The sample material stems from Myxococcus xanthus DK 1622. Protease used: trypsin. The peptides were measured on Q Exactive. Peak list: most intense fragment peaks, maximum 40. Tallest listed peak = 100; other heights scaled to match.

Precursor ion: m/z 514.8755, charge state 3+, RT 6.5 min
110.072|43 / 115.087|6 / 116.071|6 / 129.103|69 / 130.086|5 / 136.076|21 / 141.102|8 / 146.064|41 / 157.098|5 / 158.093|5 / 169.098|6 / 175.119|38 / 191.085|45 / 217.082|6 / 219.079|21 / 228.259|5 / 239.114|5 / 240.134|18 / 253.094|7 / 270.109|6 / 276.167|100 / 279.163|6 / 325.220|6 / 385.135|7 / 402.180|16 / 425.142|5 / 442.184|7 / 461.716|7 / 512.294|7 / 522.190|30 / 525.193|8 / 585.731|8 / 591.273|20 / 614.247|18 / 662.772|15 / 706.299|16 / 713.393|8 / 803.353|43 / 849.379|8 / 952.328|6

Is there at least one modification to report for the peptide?
No modifications to list.

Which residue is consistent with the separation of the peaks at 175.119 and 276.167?
For a gap of 101.048, the match is threonine (T), with residue mass 101.048.

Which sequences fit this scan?
MSPGDDHPDAEDTR
Probability: 99%

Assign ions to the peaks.
110.072 Imm-H; 158.093 y1-NH3; 175.119 y1; 191.085 a2; 217.082 int(DT); 219.079 b2; 253.094 int(DH); 270.109 int(PGD); 276.167 y2; 385.135 int(PGDD); 402.180 y7 2+; 425.142 int(GDDH); 442.184 y12 3+; 522.190 int(PGDDH); 585.731 y10 2+; 591.273 y5; 614.247 y11 2+; 662.772 y12 2+; 706.299 y6; 803.353 y7